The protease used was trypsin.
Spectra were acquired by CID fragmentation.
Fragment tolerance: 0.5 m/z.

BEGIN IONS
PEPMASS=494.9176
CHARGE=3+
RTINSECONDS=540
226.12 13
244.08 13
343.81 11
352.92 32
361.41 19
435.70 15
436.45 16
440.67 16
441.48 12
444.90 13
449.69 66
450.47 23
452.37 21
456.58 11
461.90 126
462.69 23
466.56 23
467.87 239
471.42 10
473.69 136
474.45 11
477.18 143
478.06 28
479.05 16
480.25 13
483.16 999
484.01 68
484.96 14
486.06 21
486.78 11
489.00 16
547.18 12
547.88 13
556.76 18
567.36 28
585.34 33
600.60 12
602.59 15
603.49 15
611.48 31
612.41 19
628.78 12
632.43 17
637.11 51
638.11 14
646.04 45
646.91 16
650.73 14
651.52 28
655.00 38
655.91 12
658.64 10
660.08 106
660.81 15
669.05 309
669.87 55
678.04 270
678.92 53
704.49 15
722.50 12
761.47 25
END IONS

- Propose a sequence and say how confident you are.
  KDQM[+15.9949]IEHTISHK (confidence 0.99)

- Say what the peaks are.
  y8²⁺ = 483.16, b11²⁺ = 669.05, y11²⁺ = 678.04, y8-H2O²⁺ = 473.69, b11-H2O²⁺ = 660.08, b7²⁺ = 449.69, y5 = 585.34, y5-H2O = 567.36, b6 = 761.47

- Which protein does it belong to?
  DNA-directed RNA polymerase subunit omega (rpoZ, O35011), residues 34 to 45.